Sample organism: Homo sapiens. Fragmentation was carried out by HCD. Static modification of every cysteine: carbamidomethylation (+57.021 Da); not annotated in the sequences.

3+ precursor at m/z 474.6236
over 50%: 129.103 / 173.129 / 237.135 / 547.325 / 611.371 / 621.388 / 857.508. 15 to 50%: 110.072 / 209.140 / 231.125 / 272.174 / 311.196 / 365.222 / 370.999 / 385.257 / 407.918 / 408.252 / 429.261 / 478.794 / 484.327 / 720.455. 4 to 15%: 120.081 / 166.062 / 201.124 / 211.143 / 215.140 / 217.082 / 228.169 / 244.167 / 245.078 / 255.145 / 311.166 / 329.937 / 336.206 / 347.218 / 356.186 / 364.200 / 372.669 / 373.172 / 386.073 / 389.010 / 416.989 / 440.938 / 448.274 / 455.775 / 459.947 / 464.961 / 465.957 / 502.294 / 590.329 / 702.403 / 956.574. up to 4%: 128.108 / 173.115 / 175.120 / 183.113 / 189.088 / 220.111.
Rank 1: TVKHVHVHVLPR
Chance of being right: 99%
Chemical formula: C65H108N22O14 | Calculated mass: 1420.8415 Da | Precursor mass error: +5.2 ppm | Share of listed intensity explained: 75% | Protein: Bis(5'-adenosyl)-triphosphatase (FHIT, P49789) | Residues: 91-102 | Precursor neutral mass: 1420.849 Da | Order taken from the database: none
Marked peaks: 110.07: H immonium, 173.13: a2, 175.12: y1, 183.11: b2-H2O, 201.12: b2, 209.14: internal-HV-CO, 211.14: internal-LP, 228.17: internal-VK, 237.14: internal-HV, 255.15: y2-NH3, 272.17: y2, 311.20: y5 2+, 336.21: internal-VHV, 365.22: y9 3+, 385.26: y3, 407.92: y10 3+, 408.25: y10 3+ isotope, 429.26: y7 2+, 440.94: y11 3+, 478.79: y8 2+, 484.33: y4, 502.29: internal-KHVH, 547.33: y9 2+, 611.37: y10 2+, 621.39: y5, 702.40: b6, 720.46: y6, 857.51: y7, 956.57: y8